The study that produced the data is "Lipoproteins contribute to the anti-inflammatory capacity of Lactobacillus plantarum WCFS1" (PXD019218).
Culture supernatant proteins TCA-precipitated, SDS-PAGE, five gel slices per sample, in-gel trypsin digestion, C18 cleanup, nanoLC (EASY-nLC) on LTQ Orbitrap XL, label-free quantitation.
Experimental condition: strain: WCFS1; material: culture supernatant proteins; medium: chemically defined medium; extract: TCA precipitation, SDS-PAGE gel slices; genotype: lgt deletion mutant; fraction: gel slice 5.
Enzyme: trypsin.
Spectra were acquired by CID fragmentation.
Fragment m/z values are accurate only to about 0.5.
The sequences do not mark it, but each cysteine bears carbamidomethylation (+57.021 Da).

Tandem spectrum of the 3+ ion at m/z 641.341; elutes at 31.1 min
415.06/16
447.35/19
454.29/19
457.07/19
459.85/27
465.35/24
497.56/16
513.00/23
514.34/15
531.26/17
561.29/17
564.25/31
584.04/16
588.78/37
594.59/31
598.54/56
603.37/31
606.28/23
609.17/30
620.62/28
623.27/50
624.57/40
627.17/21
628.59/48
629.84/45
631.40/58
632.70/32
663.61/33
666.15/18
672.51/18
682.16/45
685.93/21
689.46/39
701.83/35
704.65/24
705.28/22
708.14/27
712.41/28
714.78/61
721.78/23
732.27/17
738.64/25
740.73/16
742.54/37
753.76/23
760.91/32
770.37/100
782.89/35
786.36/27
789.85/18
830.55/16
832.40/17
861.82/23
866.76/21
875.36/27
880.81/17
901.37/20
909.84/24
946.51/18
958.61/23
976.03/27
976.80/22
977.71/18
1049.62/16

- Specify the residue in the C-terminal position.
  Lysine, written K.

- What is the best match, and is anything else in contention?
  LKGVVTNYADTAELNWK (very strong)

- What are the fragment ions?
  y3: 447.35
b5: 497.56
b10++: 531.26
b6: 598.54
b13++: 682.16
y5: 689.46
b7: 712.41
b14++: 738.64
b9: 946.51

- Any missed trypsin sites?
  1 skipped, after K2.

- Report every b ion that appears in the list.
  b5, b6, b7, b9, b10, b13 and b14.